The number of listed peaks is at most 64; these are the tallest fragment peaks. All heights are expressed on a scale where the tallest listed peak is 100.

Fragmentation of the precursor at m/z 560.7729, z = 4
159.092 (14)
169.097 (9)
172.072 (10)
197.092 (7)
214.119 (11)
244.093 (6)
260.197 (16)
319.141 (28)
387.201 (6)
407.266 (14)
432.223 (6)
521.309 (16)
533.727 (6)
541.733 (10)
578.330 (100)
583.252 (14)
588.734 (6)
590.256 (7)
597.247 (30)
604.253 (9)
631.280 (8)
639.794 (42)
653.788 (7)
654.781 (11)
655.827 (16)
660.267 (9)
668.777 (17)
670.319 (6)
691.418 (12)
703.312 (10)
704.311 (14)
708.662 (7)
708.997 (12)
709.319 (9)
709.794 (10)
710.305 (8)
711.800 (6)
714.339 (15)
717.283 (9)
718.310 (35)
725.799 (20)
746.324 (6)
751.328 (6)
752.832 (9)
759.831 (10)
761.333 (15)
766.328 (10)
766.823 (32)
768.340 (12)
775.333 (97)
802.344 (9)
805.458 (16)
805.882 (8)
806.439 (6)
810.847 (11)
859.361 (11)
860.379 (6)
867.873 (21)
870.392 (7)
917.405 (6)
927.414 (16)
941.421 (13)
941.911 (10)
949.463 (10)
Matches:
1) VNESSLNWPQLENIGNFIK + a calcium ion in place of two protons (+37.947 Da) (site open) (confidence 90%)
Explained peaks:
* 159.092 = immonium W
* 197.092 = b2-NH3
* 214.119 = b2
* 260.197 = y2
* 319.141 = internal-GNF
* 407.266 = y3
* 432.223 = internal-IGNF
* 521.309 = y4
* 578.330 = y5
* 655.827 = y11²⁺
* 691.418 = y6
* 805.458 = y7
* 805.882 = y13²⁺
* 949.463 = y16²⁺

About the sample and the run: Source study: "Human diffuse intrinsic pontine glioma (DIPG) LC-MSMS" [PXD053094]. Source organism: Homo sapiens. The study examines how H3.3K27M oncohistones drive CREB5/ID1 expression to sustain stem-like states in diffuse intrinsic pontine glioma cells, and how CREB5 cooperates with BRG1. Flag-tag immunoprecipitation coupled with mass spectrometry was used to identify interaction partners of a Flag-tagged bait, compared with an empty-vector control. Sample details: material: anti-Flag immunoprecipitate from whole-cell lysate; extract: Flag affinity pull-down, SDS-PAGE gel bands. The peptides come from proteins digested with trypsin. The spectra come from Q Exactive HF, and fragmentation was by HCD.